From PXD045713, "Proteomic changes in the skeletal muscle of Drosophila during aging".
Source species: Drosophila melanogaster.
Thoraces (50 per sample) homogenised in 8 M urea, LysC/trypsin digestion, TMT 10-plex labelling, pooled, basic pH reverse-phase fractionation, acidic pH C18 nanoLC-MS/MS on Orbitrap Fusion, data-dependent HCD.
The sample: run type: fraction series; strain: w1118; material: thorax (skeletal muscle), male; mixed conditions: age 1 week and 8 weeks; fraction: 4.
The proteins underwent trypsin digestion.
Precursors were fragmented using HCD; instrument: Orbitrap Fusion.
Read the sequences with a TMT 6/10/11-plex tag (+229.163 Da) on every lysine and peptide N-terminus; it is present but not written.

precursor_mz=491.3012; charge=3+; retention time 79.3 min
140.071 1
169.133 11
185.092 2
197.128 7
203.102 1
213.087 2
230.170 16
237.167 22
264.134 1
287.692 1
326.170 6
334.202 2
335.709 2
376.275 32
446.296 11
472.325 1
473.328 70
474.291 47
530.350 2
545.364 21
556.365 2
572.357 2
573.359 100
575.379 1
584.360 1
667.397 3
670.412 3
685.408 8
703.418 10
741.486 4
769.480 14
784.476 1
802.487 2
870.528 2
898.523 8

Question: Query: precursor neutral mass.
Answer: 1470.882 Da, obtained as 3 × (m/z − 1.00728).

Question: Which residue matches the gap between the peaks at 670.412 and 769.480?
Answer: A gap of 99.068 fits valine (V), residue mass 99.068.

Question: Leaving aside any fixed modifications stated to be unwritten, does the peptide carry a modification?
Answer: The answer is no.

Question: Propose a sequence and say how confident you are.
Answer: PFVPVETPK [0.99]

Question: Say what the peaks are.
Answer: VP-CO internal 169.133, VP internal 197.128, intact tag 230.170, y2^2+ 237.167, y3^2+ 287.692, PVE internal 326.170, y1 376.275, a2 446.296, y2 473.328, b2 474.291, a3 545.364, y3-H2O 556.365, b3 573.359, b4 670.412, y4-H2O 685.408, y4 703.418, a5 741.486, b5 769.480, y5-H2O 784.476, y5 802.487, a6 870.528, b6 898.523